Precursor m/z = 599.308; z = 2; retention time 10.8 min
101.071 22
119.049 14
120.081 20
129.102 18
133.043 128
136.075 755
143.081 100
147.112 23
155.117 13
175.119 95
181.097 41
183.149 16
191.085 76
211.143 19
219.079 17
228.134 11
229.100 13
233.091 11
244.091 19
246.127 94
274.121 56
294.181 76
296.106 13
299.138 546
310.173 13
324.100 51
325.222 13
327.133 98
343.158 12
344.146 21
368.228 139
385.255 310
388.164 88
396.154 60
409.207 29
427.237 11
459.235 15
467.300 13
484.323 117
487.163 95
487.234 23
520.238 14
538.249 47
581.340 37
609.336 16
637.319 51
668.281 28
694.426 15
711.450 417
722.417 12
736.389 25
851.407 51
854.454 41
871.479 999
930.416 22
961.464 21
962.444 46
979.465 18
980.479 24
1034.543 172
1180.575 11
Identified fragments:
mz,ion
175.119,y1 +R
385.255,y3 +PL
484.323,y4 +V
711.450,y6 +LN
871.479,y7 +C(+57.02)
1034.543,y8 +Y
327.133,b2 +YY
487.163,b3 +C(+57.02)
368.228,y3-NH3
467.300,y4-NH3
581.340,y5-NH3
694.426,y6-NH3
854.454,y7-NH3
299.138,a2
183.149,int PL-CO
211.143,int PL
228.134,int LN
246.127,int C(+57.02)L-CO
274.121,int C(+57.02)L
296.106,int YC(+57.02)-CO
324.100,int YC(+57.02)
388.164,int C(+57.02)LN
487.234,int C(+57.02)LNV
133.043,imm. C(cam)
136.075,imm. Y
Best match: YYC(+57.02)LNVPLR
P(correct): 99%
Molecular formula: C55H84N14O14S; Bonds covered: 6 of 8

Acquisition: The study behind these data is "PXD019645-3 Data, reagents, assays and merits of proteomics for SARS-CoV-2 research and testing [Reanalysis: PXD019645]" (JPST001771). Sample details: material: cells. The digesting enzyme was trypsin. Spectra were acquired on Orbitrap Fusion Lumos.